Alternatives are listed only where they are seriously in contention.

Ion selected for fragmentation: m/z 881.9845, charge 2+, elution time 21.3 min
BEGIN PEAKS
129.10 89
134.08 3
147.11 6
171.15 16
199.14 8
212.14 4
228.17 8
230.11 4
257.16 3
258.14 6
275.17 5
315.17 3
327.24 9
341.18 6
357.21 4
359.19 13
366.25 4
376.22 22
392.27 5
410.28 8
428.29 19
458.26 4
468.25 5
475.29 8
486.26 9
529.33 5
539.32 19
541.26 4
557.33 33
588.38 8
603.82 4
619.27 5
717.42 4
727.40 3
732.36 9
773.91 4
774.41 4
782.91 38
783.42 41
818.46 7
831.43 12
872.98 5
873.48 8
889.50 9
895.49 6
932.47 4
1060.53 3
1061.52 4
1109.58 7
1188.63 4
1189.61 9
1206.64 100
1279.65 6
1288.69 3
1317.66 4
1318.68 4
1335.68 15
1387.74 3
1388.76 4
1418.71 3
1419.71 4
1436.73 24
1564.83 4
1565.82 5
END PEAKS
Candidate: VVKTEPGYATELVTQK (confidence 0.99)
Explained intensity: 86% | Bonds covered: 13 of 15 | Protein match: Sulfatase (Amuc_1033, B2UQX4) | Organism: Akkermansia muciniphila
Assigned peaks: {"1206.64": "y11", "129.10": "y1-H2O", "783.42": "y14²⁺ 13C", "782.91": "y14²⁺", "557.33": "b5", "1436.73": "y13", "376.22": "y3", "428.29": "b4", "539.32": "b5-H2O", "171.15": "a2", "1335.68": "y12", "359.19": "y3-NH3", "327.24": "b3", "889.50": "y8", "1189.61": "y11-NH3", "475.29": "y4", "228.17": "int. VK", "410.28": "b4-H2O", "588.38": "y5", "199.14": "b2", "873.48": "precursor-H2O²⁺ 13C", "818.46": "y7", "1109.58": "y10", "258.14": "y2-NH3", "147.11": "y1", "1565.82": "y14 13C", "275.17": "y2", "619.27": "int. PGYATE", "529.33": "a5", "872.98": "precursor-H2O²⁺", "1564.83": "y14", "774.41": "y14-NH3²⁺", "717.42": "y6", "1388.76": "b13 13C", "1188.63": "y11-H2O", "458.26": "y4-NH3", "1419.71": "y13-NH3", "230.11": "int. TQ", "773.91": "y14-H2O²⁺", "603.82": "y11²⁺", "1317.66": "y12-H2O", "1418.71": "y13-H2O", "1387.74": "b13", "257.16": "y2-H2O", "1288.69": "b12"}

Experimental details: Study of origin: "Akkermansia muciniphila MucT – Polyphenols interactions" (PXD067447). Species of origin: Akkermansia muciniphila ATCC BAA-835. Proteolytic enzyme: trypsin. Tandem mass spectra were obtained on Orbitrap Exploris 480 by means of HCD fragmentation.